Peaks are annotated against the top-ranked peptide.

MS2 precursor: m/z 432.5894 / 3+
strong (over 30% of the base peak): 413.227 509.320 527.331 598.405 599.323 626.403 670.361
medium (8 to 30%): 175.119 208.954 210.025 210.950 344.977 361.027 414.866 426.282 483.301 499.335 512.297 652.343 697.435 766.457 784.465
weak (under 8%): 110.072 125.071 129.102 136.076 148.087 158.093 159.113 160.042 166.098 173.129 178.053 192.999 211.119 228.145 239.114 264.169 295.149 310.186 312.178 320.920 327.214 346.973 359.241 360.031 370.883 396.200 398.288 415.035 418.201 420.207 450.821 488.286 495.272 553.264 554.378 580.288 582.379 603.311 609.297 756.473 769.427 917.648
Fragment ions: y1 +R at 175.119 | y2 +H at 312.178 | y3 +T at 413.227 | y4 +V at 512.297 | y5 +S at 599.323 | y6 +A at 670.361 | y7 +V at 769.427 | b2 +AR at 228.145 | b3 +V at 327.214 | b4 +V at 426.282 | b5 +T at 527.331 | b5++ at 264.169 | b6 +V at 626.403 | b7 +A at 697.435 | b8 +S at 784.465 | y1-NH3 at 158.093 | y2-NH3 at 295.149 | y3-NH3 at 396.200 | y4-NH3 at 495.272 | b2-NH3 at 211.119 | b3-NH3 at 310.186 | b5-H2O at 509.320 | b8-H2O at 766.457 | a4 at 398.288 | a5 at 499.335 | a6 at 598.405 | a8 at 756.473 | internal TH at 239.114 | Imm-H at 110.072
Peptide call: ARVVTVASVTHR (prob. 99%)
Mods: none; Precursor error: -0.5 ppm; Intensity explained: 77%; Cleavages seen: 10 of 11; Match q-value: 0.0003; From protein: Uncharacterized protein (CHLRE_16g685400v5, A8ISA5); Taxon: Chlamydomonas reinhardtii; Residues whose order the peaks leave open: A1-R2

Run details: In terms of species, the sample is from Chlamydomonas reinhardtii. Sample details: material: isolated lipid droplets; treatment: nitrogen starvation; genotype: abhd1-2 knockout. The digestion used trypsin. Mass spectrometer: Q Exactive HF.